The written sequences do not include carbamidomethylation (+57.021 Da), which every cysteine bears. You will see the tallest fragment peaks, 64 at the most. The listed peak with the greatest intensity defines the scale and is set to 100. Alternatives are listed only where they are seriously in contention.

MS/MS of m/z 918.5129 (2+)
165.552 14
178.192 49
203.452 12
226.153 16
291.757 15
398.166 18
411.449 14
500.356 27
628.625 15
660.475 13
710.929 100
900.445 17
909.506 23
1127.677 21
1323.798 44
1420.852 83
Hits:
#1 EATNPPVIQEEKPKKK | fairly high
Modifications: none; Theoretical neutral mass: 1835.0153 Da; Explained intensity: 69%; Bond coverage: 4 of 15; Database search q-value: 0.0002; Taxon: Homo sapiens; Measured neutral mass: 1835.011 Da; Order not fixed by the main ion series: E1-N4, P6-V7, I8-K12, P13-K16
Peak annotations:
  226.153 int KP
  398.166 b4-H2O
  500.356 y4
  710.929 y12++
  909.506 prec-H2O++
  1127.677 y9
  1323.798 y11
  1420.852 y12

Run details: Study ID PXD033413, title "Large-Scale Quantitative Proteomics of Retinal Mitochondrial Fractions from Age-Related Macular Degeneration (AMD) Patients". The sample originates from Homo sapiens. The proteins were cleaved with trypsin. Instrument of acquisition: Orbitrap Fusion Lumos.